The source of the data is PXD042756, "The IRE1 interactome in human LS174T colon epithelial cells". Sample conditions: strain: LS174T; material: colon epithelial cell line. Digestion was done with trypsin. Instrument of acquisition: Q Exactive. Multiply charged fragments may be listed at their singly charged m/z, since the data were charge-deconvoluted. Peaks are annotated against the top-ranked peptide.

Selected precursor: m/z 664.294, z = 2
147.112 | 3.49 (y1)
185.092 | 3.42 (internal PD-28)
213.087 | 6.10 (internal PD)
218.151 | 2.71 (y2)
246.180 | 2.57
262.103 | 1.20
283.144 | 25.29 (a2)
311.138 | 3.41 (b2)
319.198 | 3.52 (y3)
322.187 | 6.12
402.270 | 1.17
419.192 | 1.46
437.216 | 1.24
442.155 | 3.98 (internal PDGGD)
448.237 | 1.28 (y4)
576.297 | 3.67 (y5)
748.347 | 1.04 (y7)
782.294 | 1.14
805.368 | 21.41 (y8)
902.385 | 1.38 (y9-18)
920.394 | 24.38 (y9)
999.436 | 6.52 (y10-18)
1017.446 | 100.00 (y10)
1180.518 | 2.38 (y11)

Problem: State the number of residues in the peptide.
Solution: Peptide length = 12 residues.

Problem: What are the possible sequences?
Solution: {"FYPDGGDQETAK": "confident"}

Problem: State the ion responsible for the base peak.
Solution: m/z 1017.446 represents y10, namely the last 10 residues (PDGGDQETAK), charge 1+.

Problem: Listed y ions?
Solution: y1, y2, y3, y4, y5, y7, y8, y9, y10 and y11.